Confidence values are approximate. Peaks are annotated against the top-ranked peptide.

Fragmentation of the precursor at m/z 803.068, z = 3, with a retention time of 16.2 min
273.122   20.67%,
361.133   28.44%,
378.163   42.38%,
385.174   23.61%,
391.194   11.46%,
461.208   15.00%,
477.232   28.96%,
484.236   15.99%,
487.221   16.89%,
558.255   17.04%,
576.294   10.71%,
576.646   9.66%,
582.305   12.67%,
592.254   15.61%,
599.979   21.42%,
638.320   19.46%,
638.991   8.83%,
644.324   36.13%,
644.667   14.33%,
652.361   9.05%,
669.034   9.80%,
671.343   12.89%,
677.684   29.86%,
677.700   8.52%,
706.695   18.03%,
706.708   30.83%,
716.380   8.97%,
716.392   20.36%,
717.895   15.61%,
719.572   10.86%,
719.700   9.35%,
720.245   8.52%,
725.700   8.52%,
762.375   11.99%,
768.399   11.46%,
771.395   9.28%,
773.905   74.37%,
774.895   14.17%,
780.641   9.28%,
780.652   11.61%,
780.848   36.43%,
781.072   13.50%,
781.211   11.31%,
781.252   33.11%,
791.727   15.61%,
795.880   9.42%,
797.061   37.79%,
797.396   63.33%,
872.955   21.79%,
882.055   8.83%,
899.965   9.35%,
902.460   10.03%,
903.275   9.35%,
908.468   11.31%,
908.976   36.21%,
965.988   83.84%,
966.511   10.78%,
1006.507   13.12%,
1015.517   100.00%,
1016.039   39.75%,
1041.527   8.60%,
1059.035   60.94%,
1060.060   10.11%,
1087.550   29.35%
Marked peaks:
mz,ion
378.163,y(4)
477.232,y(5)
592.254,y(6)
391.194,b(3)
652.361,b(12)++
716.392,b(14)++
773.905,b(15)++
872.955,b(17)++
908.468,b(18)++
965.988,b(19)++
1015.517,b(20)++
1059.035,b(21)++
1087.550,b(22)++
273.122,y(3)-H2O
361.133,y(4)-NH3
899.965,b(18)-NH3++
1006.507,b(20)-H2O++
797.061,parent-H2O+++
797.396,parent-NH3+++
385.174,internal ADPT
First choice: NLYIKRAQTGSAGADPTADVSGQS - 90%
Formula: C100H163N31O38; Calculated monoisotopic mass: 2406.1775 Da; Share of listed intensity explained: 51%; Bonds covered: 10 of 23; Source protein: CLIP-associating protein 2 (Clasp2, Q8BRT1); Position in protein: 1263-1286; Neutral mass: 2406.182 Da

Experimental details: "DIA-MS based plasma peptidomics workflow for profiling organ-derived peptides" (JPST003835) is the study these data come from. This one is from Mus musculus. Experimental condition: material: hippocampus; extract: endogenous peptide extract. Protease: none. Mass spectrometer used: timsTOF HT.